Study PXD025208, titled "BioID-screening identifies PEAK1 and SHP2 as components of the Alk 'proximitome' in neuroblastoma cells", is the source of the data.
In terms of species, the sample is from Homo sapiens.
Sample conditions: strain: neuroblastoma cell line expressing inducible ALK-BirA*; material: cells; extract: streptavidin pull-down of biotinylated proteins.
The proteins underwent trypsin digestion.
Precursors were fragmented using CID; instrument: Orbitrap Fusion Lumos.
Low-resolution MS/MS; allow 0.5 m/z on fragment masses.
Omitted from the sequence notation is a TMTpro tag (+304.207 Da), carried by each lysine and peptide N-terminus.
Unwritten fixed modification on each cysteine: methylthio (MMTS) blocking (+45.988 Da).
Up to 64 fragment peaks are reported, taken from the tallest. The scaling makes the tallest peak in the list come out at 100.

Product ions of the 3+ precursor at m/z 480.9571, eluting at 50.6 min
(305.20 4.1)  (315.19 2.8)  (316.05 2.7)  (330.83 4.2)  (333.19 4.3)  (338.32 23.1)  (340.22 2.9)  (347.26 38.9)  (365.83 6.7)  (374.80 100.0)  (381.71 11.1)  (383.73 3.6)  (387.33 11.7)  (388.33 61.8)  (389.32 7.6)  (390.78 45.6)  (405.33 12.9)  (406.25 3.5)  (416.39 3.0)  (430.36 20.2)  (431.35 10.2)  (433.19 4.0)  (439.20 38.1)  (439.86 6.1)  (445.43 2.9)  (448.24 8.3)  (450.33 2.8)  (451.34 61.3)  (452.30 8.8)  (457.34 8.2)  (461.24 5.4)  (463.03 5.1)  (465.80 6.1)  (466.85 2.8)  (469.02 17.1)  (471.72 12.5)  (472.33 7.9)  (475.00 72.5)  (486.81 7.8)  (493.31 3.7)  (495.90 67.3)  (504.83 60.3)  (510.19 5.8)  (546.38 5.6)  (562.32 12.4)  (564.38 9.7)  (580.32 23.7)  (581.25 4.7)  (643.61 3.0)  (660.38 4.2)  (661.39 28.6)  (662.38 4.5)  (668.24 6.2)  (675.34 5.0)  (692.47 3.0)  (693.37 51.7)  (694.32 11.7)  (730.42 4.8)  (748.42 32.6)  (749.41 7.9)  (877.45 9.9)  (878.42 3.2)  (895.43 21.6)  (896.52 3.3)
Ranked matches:
1) GIADSLEK, 99%
PTMs: only the fixed ones
Formula: C51[13C]14H111N11[15N]4O20
Theoretical neutral mass: 1439.8481 Da
Error: +1.0 ppm
Bonds covered: 5 of 7
From protein: Nesprin-1 (SYNE1, Q8NF91)
Position in protein: 7681-7688
Taxon: Homo sapiens
Measured neutral mass: 1439.849 Da
Matched peaks: 451.34 = y1, 580.32 = y2, 693.37 = y3, 347.26 = y3^2, 390.78 = y4^2, 895.43 = y5, 448.24 = y5^2, 546.38 = b3, 661.39 = b4, 748.42 = b5, 374.80 = b5^2, 495.90 = b7^2, 562.32 = y2-H2O, 381.71 = y4-H2O^2, 877.45 = y5-H2O, 457.34 = b2-H2O, 730.42 = b5-H2O, 475.00 = parent-H2O^3, 452.30 = y1 M+1, 581.25 = y2 M+1, 662.38 = b4 M+1, 694.32 = y3 M+1, 749.41 = b5 M+1, 896.52 = y5 M+1